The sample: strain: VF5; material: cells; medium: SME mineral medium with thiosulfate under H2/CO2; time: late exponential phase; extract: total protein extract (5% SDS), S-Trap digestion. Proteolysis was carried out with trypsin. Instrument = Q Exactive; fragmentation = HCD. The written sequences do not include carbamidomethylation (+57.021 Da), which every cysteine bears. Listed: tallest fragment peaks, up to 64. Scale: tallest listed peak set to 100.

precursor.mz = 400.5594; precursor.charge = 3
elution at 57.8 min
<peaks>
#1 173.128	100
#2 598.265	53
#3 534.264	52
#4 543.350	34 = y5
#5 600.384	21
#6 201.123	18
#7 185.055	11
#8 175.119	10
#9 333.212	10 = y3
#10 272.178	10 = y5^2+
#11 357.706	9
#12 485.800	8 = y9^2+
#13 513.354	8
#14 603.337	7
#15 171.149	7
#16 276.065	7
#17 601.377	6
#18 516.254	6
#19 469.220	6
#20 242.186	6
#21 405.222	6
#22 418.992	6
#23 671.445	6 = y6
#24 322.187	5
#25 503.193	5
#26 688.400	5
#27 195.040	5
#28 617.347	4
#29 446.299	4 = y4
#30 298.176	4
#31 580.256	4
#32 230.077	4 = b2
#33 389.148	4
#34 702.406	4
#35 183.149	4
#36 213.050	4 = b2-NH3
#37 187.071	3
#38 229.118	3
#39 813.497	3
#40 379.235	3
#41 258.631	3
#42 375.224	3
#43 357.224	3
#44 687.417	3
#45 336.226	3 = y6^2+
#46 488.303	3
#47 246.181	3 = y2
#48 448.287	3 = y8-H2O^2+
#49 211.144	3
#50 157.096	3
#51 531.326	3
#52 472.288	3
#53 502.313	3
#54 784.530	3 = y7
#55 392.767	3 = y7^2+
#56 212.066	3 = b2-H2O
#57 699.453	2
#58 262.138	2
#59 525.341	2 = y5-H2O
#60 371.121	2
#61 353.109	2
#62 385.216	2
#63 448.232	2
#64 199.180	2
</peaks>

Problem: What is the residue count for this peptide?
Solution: It has 11 residues.

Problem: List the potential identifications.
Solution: DNGELKPLSVK
P(correct): 99%

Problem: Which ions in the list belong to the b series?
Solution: b2.

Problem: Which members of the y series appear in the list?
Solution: y2, y3, y4, y5, y6, y7 and y9.

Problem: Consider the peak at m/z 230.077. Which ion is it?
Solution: For m/z 230.077, the assignment is b2: the first 2 residues (DN), charge 1+.

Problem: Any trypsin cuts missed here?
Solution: None.